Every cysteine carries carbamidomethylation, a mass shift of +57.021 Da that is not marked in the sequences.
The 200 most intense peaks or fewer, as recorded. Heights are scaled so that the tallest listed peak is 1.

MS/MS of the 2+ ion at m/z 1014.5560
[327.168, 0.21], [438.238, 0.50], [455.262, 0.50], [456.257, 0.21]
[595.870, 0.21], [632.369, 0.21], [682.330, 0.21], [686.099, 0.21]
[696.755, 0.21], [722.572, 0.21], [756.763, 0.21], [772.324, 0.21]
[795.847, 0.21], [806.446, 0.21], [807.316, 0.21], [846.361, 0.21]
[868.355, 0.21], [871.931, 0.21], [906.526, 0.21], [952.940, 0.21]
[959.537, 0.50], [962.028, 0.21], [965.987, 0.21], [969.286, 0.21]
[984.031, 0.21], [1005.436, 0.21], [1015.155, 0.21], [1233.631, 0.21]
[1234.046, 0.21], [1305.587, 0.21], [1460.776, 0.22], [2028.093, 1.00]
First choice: MLTAHQLSLSHQLLPPNK
Assignment confidence: toss-up, 60%
Runners-up: none found
Fragment assignments:
2028.093	prec
438.238	y4-NH3
455.262	y4
1460.776	b13
682.330	b6
806.446	y14++

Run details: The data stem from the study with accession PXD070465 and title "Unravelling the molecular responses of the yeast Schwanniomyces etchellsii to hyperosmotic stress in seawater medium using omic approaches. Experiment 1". Conditions of this sample: organism: Schwanniomyces etchellsii; strain: CECT 11406; material: yeast cells. Protein digestion was performed with trypsin. Data were collected on TripleTOF 6600+.